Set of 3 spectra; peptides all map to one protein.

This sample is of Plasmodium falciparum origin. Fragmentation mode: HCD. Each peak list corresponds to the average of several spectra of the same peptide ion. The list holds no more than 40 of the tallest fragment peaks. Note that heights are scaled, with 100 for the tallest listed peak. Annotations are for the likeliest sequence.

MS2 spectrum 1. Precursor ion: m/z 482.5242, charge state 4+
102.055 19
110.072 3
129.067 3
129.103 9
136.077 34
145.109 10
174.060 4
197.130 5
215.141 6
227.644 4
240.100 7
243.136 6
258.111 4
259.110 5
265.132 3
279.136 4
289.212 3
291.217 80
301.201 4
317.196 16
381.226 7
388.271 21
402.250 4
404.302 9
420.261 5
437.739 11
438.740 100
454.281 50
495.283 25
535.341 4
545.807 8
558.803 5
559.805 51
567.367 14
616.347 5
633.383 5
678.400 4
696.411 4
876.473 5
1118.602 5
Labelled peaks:
291.217,y1 +K(itraq4)
454.281,y2 +Y
227.644,y2 2+
567.367,y3 +L
696.411,y4 +E
633.383,b3 +(itraq4)-TK(itraq4)D
317.196,b3 2+
381.226,b4 2+ +Q
876.473,b5 +D
438.740,b5 2+
495.283,b6 2+ +L
1118.602,b7 +E
559.805,b7 2+
616.347,b8 2+ +I
678.400,y4-H2O
215.141,LE-CO internal
243.136,LE internal
102.055,Imm-E
136.077,Imm-Y
145.109,cleaved tag
Sequence: (itraq4)-TK(itraq4)DQDLEIELYK(itraq4)
Reliability: 0.99

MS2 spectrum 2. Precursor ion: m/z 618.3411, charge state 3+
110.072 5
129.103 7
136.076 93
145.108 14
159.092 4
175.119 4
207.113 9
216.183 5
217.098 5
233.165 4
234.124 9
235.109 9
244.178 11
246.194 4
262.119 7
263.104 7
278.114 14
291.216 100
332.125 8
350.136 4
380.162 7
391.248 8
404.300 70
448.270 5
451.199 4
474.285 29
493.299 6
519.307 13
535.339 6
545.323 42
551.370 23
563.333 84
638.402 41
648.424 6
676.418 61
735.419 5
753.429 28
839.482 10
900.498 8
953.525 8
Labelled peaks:
291.216,y1 +K(itraq4)
404.300,y2 +I
551.370,y3 +F
638.402,y4 +S
753.429,y5 +D
900.498,y6 +F
244.178,b1 +(itraq4)-V
391.248,b2 +F
563.333,b4 +TA
676.418,b5 +L
839.482,b6 +Y
953.525,b7 +N
735.419,y5-H2O
474.285,b3-H2O
545.323,b4-H2O
216.183,a1
535.339,a4
648.424,a5
207.113,SF-CO internal
217.098,SF-H2O internal
234.124,NF-CO internal
235.109,SF internal
262.119,NF internal
263.104,FD internal
278.114,YN internal
332.125,FDS-H2O internal
350.136,FDS internal
136.076,Imm-Y
145.108,cleaved tag
Sequence: (itraq4)-VFTALYNFDSFIK(itraq4)
Reliability: 0.99

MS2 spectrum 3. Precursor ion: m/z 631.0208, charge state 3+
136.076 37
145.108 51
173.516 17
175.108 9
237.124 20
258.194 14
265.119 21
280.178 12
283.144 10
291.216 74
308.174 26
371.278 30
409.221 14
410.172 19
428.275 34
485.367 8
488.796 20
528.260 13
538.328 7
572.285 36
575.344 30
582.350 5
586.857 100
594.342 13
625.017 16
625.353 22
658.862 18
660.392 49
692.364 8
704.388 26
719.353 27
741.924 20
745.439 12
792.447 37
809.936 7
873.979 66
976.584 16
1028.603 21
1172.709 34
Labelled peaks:
291.216,y1 +K(itraq4)
428.275,y2 +H
575.344,y3 +F
704.388,y4 +E
976.584,y5 +K(itraq4)
488.796,y5 2+
538.328,y6 2+ +V
1172.709,y7 +P
586.857,y7 2+
660.392,y8 2+ +F
741.924,y9 2+ +Y
792.447,y10 2+ +T
308.174,b1 +(itraq4)-Y
409.221,b2 +T
572.285,b3 +Y
719.353,b4 +F
594.342,b7 2+ +PVK(itraq4)
658.862,b8 2+ +E
280.178,a1
625.017,precursor-H2O 3+
625.353,precursor-NH3 3+
237.124,TY-CO internal
265.119,TY internal
745.439,PVK(itraq4)EF internal
136.076,Imm-Y
145.108,cleaved tag
Sequence: (itraq4)-YTYFPVK(itraq4)EFHK(itraq4)
Reliability: 0.99

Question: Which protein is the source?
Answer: High molecular weight rhoptry protein 3 (RhopH3, Q8I395).

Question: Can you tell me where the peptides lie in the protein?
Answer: YTYFPVKEFHK (145-155), VFTALYNFDSFIK (676-688), TKDQDLEIELYK (771-782).

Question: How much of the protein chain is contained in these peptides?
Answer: The peptides include 36 of the 897 residues of the protein (4%).